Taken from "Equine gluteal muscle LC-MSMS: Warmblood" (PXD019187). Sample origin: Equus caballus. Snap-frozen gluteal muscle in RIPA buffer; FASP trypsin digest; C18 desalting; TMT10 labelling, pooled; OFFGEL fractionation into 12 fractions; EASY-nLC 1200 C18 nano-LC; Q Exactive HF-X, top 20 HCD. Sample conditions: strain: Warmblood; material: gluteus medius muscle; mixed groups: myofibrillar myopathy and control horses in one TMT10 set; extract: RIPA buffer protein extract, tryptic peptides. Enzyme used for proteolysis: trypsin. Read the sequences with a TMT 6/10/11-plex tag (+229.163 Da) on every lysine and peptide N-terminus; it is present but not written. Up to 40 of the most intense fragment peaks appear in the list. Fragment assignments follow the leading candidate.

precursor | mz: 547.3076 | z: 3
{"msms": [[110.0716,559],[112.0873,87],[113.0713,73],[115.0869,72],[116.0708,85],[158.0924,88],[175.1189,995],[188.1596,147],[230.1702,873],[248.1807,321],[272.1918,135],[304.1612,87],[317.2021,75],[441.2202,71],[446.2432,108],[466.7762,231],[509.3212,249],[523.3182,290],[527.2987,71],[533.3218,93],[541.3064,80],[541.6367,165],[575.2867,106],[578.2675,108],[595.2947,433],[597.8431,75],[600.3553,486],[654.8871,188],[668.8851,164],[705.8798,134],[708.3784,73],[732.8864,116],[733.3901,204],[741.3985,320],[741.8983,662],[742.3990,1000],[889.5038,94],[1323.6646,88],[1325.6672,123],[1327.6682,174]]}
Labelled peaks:
ion	m/z
imm. H	110.07
imm. R-NH3	112.09
y1-NH3	158.09
y1	175.12
intact tag	230.17
y2	304.16
b1	317.20
y3	441.22
b2	446.24
b4++	466.78
b5++	523.32
y7++	533.32
prec-H2O+++	541.31
prec-NH3+++	541.64
b3	575.29
y5-NH3	578.27
y5	595.29
y8++	597.84
b7++	600.36
b8++	668.89
y6	708.38
Shortlist:
#1 SEEKLPGHER 99%
Mods: only the fixed ones | Formula: C65[13C]8H120N18[15N]2O22 | Precursor mass error: -5.2 ppm | Bonds covered: 8 of 9 | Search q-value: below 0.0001 | Protein match: Ankyrin-1 (ANK1, A0A3Q2H0W2) | Position in protein: 1687-1696 | Species: Equus caballus | Neutral mass: 1638.901 Da